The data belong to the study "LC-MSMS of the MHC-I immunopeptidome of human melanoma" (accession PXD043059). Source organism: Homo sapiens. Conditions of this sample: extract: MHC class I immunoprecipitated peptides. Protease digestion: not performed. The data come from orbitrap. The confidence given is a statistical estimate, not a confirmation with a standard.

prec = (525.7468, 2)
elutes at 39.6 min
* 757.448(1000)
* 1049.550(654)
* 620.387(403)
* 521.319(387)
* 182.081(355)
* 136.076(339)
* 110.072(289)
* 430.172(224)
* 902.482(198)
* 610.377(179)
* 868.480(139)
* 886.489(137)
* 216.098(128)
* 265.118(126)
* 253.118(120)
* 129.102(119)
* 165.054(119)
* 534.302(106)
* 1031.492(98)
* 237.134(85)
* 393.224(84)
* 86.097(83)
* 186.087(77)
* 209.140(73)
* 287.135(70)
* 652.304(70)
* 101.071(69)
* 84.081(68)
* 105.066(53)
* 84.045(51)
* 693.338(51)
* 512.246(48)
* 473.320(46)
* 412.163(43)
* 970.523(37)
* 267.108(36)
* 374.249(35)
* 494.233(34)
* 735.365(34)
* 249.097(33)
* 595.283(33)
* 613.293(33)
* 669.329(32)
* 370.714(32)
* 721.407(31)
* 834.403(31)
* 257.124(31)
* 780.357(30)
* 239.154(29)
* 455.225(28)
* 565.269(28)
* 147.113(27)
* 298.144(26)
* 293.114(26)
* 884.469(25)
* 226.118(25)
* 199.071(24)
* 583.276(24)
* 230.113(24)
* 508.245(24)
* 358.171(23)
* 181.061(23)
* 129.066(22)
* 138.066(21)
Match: SQAGPATGQAY
Probability correct: 0.99
Calculated monoisotopic mass: 1049.4778 Da; Share of listed intensity explained: 20%; Cleavages seen: 6 of 10; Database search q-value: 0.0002; Protein: Leukocyte receptor cluster member 8 (LENG8, Q96PV6); Protein positions: 194-204; Neutral mass: 1049.479 Da; Stretches of unproven order: S1-Q2, G4-A6, G8-Q9
Fragment matches:
* 757.448(1000) ?
* 1049.550(654) ?
* 620.387(403) ?
* 521.319(387) ?
* 182.081(355) y_1
* 136.076(339) Imm-Y
* 110.072(289) ?
* 430.172(224) ?
* 902.482(198) ?
* 610.377(179) ?
* 868.480(139) ?
* 886.489(137) ?
* 216.098(128) b_2
* 265.118(126) ?
* 253.118(120) y_2
* 129.102(119) ?
* 165.054(119) ?
* 534.302(106) ?
* 1031.492(98) ?
* 237.134(85) ?
* 393.224(84) ?
* 86.097(83) ?
* 186.087(77) ?
* 209.140(73) ?
* 287.135(70) b_3
* 652.304(70) b_8-H2O
* 101.071(69) Imm-Q
* 84.081(68) ?
* 105.066(53) ?
* 84.045(51) Imm-Q-NH3
* 693.338(51) ?
* 512.246(48) b_6
* 473.320(46) ?
* 412.163(43) ?
* 970.523(37) ?
* 267.108(36) ?
* 374.249(35) ?
* 494.233(34) b_6-H2O
* 735.365(34) ?
* 249.097(33) ?
* 595.283(33) b_7-H2O
* 613.293(33) b_7
* 669.329(32) ?
* 370.714(32) ?
* 721.407(31) ?
* 834.403(31) ?
* 257.124(31) ?
* 780.357(30) b_9-H2O
* 239.154(29) ?
* 455.225(28) ?
* 565.269(28) ?
* 147.113(27) ?
* 298.144(26) ?
* 293.114(26) ?
* 884.469(25) ?
* 226.118(25) ?
* 199.071(24) b_2-NH3
* 583.276(24) ?
* 230.113(24) ?
* 508.245(24) ?
* 358.171(23) ?
* 181.061(23) ?
* 129.066(22) ?
* 138.066(21) ?